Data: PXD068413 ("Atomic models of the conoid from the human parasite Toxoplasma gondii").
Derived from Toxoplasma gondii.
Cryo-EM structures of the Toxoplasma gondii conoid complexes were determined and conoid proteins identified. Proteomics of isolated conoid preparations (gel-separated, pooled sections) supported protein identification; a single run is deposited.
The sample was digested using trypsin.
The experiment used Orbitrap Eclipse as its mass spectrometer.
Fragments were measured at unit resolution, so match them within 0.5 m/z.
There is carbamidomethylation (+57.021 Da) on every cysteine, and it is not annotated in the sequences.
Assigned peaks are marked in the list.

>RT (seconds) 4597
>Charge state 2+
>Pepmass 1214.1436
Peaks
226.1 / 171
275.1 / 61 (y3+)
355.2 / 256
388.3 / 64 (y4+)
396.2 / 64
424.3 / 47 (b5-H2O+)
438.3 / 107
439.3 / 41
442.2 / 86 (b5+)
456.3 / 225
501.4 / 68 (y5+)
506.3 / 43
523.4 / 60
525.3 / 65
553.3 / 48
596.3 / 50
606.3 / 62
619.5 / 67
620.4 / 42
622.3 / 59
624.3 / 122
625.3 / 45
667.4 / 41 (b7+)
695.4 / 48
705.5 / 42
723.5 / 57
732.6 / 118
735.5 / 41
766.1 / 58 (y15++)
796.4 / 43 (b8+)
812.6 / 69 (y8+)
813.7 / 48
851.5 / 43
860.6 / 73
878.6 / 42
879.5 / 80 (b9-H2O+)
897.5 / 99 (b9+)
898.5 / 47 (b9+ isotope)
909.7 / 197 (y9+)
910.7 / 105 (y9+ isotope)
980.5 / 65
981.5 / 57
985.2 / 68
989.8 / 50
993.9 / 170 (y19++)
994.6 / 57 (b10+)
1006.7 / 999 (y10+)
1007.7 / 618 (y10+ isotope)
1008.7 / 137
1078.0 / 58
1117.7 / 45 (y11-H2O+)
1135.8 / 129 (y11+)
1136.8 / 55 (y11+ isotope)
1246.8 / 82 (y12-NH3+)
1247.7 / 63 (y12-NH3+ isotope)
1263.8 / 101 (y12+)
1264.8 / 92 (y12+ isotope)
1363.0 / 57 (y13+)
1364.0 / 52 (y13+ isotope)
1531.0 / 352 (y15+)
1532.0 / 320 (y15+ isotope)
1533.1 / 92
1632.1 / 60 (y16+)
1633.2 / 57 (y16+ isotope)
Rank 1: ADSPAPQETPAVQEPPPTLLLGAK
Est. probability: 0.99
Modified residues: none; Calculated mass: 2426.2693 Da; Precursor mass error: +1.4 ppm; Matched intensity: 63%; Bonds covered: 14 of 23; Protein match: Uncharacterized protein (TGME49_234270, S8GEH3); Location: 1576-1599; Species: Toxoplasma gondii; Order not shown by the fragments: A1-A5, P6-Q7, P17-L19, G22-K24